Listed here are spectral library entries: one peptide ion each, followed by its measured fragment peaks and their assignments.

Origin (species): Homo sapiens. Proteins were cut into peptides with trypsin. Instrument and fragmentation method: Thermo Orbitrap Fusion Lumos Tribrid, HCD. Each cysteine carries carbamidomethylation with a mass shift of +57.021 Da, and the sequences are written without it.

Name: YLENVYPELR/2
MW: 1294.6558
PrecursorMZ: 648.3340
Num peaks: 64
102.055 5 imm E
110.071 4
120.080 18
129.102 7
136.075 100 imm Y
136.087 5
158.092 5 y1-NH3
169.097 4
173.128 31
175.118 23 y1
178.287 8
186.123 10 int. NV-CO
187.144 50
197.091 7
197.128 4
201.123 10
214.118 15 int. NV
215.139 19 int. LE-CO
226.082 9 int. EN-H2O
227.102 7 int. PE
233.093 5
243.133 9 int. LE
244.092 20 int. EN
249.159 95 a2
259.092 7
277.154 23 b2
288.202 30 y2
291.165 4
303.207 6
311.138 5
325.151 7 int. ENV-H2O
326.134 4
340.188 7 int. PEL
343.162 18 int. ENV
357.174 6 int. LEN
377.182 6 int. NVY
381.177 7
390.165 4 int. YPE
404.249 6
406.199 4 b3
434.202 4
491.234 16
497.272 20 y4-NH3
514.298 57 y4
520.239 4 b4
562.294 24
574.288 5
604.309 13
660.338 6 y5-NH3
675.379 15
676.373 5
677.362 65 y5
717.394 7
776.430 20 y6
822.449 14
848.438 9
873.458 4
890.473 36 y7
951.494 12
1002.493 7 y8-NH3
1019.516 32 y8
1080.533 6
1081.525 6
1096.543 5
Posterior probability: 0.99